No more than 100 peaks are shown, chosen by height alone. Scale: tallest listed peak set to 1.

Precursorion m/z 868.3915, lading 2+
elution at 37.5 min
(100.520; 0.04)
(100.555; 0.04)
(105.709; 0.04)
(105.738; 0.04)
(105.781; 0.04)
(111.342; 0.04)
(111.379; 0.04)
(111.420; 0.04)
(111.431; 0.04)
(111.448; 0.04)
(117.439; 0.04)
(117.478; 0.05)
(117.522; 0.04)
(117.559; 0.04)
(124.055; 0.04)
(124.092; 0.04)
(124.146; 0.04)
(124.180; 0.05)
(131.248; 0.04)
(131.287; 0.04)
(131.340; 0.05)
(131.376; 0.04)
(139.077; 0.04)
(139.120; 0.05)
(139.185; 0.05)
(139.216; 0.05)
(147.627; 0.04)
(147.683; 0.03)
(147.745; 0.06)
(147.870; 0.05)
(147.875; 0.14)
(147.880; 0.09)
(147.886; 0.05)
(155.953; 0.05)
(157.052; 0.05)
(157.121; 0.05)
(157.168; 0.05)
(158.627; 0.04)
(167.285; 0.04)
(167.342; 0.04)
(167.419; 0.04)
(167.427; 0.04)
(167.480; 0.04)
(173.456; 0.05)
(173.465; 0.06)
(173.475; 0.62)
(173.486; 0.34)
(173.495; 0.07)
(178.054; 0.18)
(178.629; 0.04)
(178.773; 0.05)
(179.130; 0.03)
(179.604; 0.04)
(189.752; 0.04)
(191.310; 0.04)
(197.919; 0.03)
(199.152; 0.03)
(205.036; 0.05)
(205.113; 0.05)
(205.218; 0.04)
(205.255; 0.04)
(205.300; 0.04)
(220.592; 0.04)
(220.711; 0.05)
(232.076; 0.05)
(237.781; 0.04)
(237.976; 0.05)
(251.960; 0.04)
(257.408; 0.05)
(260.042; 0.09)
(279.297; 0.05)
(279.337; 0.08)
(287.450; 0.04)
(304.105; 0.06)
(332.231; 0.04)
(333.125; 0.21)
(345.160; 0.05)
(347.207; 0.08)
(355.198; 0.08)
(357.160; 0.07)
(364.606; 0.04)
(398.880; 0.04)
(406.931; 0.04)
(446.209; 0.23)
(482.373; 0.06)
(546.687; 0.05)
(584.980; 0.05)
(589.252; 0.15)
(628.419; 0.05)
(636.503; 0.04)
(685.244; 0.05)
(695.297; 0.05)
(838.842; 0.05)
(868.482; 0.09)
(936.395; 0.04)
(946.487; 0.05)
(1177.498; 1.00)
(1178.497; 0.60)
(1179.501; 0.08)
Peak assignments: 347.207 -> y3, 936.395 -> y9, 1177.498 -> y12, 589.252 -> y12 2+, 446.209 -> b4, 357.160 -> b3-H2O, 333.125 -> int. TC(+57.02)A, 345.160 -> int. C(+57.02)AL, 355.198 -> int. LPGS, 1178.497 -> y12 13C, 1179.501 -> y12 13C2
Peptide candidates:
* ITC(+57.02)ALPGSGGAC(+57.02)EDTAR (good, 90%)
Modified residues: carbamidomethylation on C3 and carbamidomethylation on C12
Elemental formula: C68H114N22O27S2
Theoretical neutral mass: 1734.7665 Da
Precursor mass error: +1.1 ppm
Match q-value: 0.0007
Order taken from the database: I1-A4, P6-S8, G9-D14, T15-R17

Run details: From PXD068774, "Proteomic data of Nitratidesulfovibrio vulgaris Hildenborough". The sample is from Nitratidesulfovibrio vulgaris str. Hildenborough. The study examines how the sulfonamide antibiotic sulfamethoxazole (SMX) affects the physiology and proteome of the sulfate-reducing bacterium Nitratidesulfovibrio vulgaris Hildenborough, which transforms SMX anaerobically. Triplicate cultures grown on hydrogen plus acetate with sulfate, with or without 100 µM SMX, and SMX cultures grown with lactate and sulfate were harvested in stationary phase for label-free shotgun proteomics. The digesting enzyme was trypsin. MS/MS on Orbitrap Fusion, fragmentation by HCD.